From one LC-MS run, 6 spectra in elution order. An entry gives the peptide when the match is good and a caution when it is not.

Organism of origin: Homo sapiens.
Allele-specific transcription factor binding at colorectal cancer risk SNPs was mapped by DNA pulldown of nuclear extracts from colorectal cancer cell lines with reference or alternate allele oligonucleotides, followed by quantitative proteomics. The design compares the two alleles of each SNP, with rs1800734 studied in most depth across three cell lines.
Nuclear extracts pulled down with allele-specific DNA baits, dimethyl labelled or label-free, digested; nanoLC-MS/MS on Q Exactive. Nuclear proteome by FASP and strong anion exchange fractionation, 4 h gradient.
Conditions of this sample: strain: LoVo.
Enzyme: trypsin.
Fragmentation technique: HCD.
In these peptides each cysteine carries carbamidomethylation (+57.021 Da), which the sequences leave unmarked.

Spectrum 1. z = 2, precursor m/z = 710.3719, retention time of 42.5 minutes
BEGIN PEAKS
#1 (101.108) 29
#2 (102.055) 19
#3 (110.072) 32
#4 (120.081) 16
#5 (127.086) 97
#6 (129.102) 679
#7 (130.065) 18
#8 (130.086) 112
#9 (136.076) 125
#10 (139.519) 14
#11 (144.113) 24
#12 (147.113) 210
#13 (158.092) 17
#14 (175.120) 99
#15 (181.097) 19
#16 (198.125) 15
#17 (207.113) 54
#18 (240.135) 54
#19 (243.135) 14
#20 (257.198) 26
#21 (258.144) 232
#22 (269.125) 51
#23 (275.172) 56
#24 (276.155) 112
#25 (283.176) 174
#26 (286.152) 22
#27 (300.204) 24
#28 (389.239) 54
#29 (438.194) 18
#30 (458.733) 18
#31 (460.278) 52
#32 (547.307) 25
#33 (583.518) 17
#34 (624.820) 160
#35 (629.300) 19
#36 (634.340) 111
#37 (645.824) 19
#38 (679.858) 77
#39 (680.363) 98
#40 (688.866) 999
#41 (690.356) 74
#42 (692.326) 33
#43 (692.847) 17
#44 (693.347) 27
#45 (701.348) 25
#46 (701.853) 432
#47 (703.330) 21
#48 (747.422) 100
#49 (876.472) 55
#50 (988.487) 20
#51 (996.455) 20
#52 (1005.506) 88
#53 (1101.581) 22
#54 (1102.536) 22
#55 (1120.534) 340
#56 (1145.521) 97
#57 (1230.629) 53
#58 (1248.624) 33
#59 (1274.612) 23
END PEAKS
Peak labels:
147.113 y1 +K
276.155 y2 +E
389.239 y3 +L
460.278 y4 +A
547.307 y5 +S
634.340 y6 +S
747.422 y7 +L
876.472 y8 +E
1005.506 y9 +E
1120.534 y10 +D
1248.624 y11 +K
624.820 y11 2+
300.204 b2 +(carb)-KK
129.102 y1-H2O
130.086 y1-NH3
258.144 y2-H2O
988.487 y9-NH3
1102.536 y10-H2O
1230.629 y11-H2O
283.176 b2-NH3
144.113 a1
701.853 parent-NH3 2+
243.135 int. EL
101.108 Imm-K
102.055 Imm-E
ID: (carb)-KKDEELSSALEK - 99%
Chemical formula: C59H102N16O24; Monoisotopic mass: 1418.7253 Da; Protein's organism: Homo sapiens

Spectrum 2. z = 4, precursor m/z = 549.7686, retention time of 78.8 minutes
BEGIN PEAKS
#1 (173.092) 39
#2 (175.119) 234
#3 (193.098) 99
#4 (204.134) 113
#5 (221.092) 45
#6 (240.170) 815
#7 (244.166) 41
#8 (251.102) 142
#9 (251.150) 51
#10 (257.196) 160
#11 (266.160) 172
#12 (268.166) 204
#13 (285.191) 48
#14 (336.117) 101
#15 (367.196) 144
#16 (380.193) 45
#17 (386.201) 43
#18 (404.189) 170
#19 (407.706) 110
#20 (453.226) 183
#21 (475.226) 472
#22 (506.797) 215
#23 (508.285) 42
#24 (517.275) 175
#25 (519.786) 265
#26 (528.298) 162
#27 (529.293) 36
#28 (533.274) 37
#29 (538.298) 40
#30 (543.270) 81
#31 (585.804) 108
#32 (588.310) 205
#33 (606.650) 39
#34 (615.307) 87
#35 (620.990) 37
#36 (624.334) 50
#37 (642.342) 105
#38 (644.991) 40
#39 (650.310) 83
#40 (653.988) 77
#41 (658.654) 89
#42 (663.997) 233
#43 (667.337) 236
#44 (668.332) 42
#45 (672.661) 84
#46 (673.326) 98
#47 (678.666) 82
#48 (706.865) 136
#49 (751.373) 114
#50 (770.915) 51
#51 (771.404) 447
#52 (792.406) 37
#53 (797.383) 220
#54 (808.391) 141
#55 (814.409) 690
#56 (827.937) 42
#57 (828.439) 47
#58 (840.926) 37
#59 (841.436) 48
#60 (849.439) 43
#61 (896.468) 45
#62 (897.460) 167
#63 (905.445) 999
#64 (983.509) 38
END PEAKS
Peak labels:
175.119 y1 +R
404.189 y3 +ND
475.226 y4 +A
588.310 y5 +L
751.373 y6 +Y
808.391 y7 +G
905.445 y8 +P
453.226 y8 2+
517.275 y9 2+ +K
585.804 y10 2+ +H
642.342 y11 2+ +I
706.865 y12 2+ +E
770.915 y13 2+ +K
827.937 y14 2+ +N
606.650 y15 3+ +Y
644.991 y16 3+ +D
663.997 y17 3+ +G
336.117 int. GDY
380.193 int. EIH
508.285 int. KEIH
828.439 y14 2+ iso1
ID: (carb)-YGDYNKEIHKPGYLANDR - 99%
Chemical formula: C97H142N28O31; Monoisotopic mass: 2195.0396 Da; Protein's organism: Homo sapiens

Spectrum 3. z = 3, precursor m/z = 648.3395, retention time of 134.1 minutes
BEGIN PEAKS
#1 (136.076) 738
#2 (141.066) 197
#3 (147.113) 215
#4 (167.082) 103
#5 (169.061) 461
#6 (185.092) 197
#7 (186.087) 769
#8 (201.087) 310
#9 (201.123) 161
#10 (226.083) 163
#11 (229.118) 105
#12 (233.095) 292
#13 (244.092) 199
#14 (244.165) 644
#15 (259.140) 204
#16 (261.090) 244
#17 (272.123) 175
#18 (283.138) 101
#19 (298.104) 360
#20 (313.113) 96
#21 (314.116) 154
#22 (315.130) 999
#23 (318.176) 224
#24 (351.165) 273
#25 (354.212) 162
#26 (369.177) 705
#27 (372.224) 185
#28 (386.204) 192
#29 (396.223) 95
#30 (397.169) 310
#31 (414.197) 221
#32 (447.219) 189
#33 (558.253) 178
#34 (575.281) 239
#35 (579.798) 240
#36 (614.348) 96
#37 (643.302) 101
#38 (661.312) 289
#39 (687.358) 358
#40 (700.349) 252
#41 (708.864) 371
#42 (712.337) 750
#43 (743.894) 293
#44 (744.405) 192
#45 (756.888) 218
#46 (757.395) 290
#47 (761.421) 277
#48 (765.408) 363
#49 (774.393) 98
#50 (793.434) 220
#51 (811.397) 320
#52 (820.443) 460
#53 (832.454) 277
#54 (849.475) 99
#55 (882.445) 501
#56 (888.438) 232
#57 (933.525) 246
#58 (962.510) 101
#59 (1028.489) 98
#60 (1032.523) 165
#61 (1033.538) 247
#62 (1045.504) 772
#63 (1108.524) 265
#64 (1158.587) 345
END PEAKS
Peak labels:
147.113 y1 +K
318.176 y3 +GN
447.219 y4 +E
575.281 y5 +Q
712.337 y6 +H
811.397 y7 +V
882.445 y8 +A
1045.504 y9 +Y
1158.587 y10 +L
579.798 y10 2+
708.864 y12 2+ +SK(carb)
765.408 y13 2+ +I
186.087 b2 +AN
315.130 b3 +E
414.197 b4 +V
558.253 y5-NH3
700.349 y12-NH3 2+
756.888 y13-NH3 2+
169.061 b2-NH3
298.104 b3-NH3
397.169 b4-NH3
386.204 a4
201.123 int. IS
226.083 int. NE-H2O
229.118 int. EV
244.092 int. NE
259.140 int. SK(carb)
354.212 int. ISK(carb)-H2O
372.224 int. ISK(carb)
136.076 Imm-Y
757.395 y13-NH3 2+ iso1
ID: ANEVISK(carb)LYAVHQEGNK - 99%
Chemical formula: C84H135N25O28; Monoisotopic mass: 1941.9908 Da; Protein's organism: Homo sapiens

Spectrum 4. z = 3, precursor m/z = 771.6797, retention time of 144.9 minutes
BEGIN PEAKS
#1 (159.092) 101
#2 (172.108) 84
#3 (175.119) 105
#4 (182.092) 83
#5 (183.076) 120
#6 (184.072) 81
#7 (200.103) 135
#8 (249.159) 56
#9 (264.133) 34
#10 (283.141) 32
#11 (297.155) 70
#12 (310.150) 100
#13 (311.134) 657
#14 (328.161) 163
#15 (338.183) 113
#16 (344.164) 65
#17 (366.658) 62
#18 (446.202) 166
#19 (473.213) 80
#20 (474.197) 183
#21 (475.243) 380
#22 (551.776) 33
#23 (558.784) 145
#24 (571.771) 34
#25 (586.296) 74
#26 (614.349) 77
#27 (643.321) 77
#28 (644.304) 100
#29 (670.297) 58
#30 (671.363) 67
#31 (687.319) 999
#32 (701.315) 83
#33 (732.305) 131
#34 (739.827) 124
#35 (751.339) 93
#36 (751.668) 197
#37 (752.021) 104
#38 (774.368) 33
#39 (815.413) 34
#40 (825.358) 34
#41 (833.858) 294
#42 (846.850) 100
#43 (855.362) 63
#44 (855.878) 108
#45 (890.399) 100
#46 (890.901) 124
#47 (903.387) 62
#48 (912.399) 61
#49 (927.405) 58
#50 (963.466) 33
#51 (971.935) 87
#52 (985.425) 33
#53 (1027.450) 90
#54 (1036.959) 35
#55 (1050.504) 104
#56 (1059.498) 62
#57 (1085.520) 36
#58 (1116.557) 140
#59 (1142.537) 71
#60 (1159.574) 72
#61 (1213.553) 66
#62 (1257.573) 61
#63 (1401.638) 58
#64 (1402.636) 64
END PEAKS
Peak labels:
175.119 y1 +R
338.183 y2 +Y
475.243 y3 +H
687.319 y5 +PD
344.164 y5 2+
551.776 y8 2+ +PFK(carb)
1159.574 y9 +G
855.362 y14 2+
200.103 b2 +QA
328.161 b3 +Q
670.297 y5-NH3
1085.520 y8-NH3
1142.537 y9-NH3
571.771 y9-NH3 2+
1257.573 y10-NH3
846.850 y14-NH3 2+
903.387 y15-NH3 2+
182.092 b2-H2O
183.076 b2-NH3
310.150 b3-H2O
311.134 b3-NH3
473.213 b4-H2O
474.197 b4-NH3
586.296 b5-H2O
643.321 b6-H2O
644.304 b6-NH3
774.368 b7-H2O
172.108 a2
ID: QAQYLGMSCDGPFK(carb)PDHYR - 98%
Chemical formula: C100H145N29O31S2; Monoisotopic mass: 2312.0103 Da; Protein's organism: Homo sapiens

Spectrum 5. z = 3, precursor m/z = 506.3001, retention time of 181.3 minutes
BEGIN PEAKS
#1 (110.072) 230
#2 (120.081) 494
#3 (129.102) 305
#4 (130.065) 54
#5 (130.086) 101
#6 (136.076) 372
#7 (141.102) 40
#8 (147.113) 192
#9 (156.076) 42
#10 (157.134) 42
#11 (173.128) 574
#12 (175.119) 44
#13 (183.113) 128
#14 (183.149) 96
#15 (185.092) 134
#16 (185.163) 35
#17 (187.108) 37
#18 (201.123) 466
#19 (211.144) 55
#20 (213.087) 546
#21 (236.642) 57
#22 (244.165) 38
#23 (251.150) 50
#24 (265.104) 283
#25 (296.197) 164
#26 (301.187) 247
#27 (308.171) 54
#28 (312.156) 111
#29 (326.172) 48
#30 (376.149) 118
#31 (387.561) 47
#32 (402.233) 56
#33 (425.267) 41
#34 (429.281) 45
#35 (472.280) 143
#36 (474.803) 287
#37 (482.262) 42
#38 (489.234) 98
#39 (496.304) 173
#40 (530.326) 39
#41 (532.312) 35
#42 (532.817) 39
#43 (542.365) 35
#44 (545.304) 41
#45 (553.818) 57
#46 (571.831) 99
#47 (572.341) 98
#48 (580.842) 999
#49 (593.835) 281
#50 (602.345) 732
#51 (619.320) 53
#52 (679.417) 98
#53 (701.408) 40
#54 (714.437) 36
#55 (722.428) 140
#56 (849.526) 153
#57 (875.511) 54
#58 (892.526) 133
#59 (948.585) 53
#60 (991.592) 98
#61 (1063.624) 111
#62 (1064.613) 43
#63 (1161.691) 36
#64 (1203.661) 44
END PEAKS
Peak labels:
147.113 y1 +K
244.165 y2 +P
301.187 y3 +G
429.281 y4 +K
542.365 y5 +L
679.417 y6 +H
849.526 y8 +GL
425.267 y8 2+
948.585 y9 +V
474.803 y9 2+
1063.624 y10 +D
532.312 y10 2+
580.842 y11 2+ +P
387.561 y11 3+
130.086 y1-NH3
571.831 y11-H2O 2+
129.102 a1
308.171 int. GLH
312.156 int. PDV
326.172 int. IPD
482.262 int. PDVGL
619.320 int. PDVGLH
110.072 Imm-H
532.817 y10 2+ iso1
ID: (carb)-ISIPDVGLHLKGPK - 80%; ISIPDVGLHLK(carb)GPK - 20%
Protein's organism: Homo sapiens

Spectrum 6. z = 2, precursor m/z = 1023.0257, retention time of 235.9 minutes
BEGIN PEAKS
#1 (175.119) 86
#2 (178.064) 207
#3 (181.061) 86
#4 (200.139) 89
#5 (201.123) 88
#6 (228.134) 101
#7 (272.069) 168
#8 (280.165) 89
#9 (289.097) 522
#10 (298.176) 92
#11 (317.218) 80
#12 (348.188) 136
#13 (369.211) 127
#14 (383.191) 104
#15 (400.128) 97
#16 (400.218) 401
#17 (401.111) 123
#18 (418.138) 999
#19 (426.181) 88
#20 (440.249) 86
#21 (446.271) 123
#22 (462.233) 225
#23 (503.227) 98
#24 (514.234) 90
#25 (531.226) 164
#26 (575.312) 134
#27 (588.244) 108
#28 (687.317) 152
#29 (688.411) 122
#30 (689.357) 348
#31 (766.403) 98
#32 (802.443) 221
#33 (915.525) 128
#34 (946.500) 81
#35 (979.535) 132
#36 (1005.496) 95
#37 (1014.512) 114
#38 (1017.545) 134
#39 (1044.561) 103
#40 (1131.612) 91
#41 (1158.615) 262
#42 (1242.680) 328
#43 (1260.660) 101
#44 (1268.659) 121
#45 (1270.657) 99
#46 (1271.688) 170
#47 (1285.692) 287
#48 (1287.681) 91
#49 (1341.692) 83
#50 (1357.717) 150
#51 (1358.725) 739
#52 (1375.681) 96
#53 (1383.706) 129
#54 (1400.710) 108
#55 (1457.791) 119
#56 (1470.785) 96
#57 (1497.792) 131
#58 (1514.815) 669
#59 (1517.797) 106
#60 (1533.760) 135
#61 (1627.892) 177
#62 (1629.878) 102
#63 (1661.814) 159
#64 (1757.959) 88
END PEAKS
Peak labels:
348.188 y3 +SNK
462.233 y4 +N
575.312 y5 +L
689.357 y6 +N
802.443 y7 +L
915.525 y8 +L
1044.561 y9 +E
1158.615 y10 +N
1271.688 y11 +L
1358.725 y12 +S
1457.791 y13 +V
1514.815 y14 +G
1627.892 y15 +I
289.097 b2 +CQ
418.138 b3 +E
531.226 b4 +I
588.244 b5 +G
687.317 b6 +V
1341.692 y12-NH3
1497.792 y14-NH3
272.069 b2-NH3
400.128 b3-H2O
401.111 b3-NH3
503.227 a4
1014.512 parent-NH3 2+
200.139 int. LN-CO
201.123 int. SL
228.134 int. LN
ID: CQEIGVSLNELLNLNSNK - 99%
Chemical formula: C85H145N25O31S; Monoisotopic mass: 2044.0259 Da; Protein's organism: Homo sapiens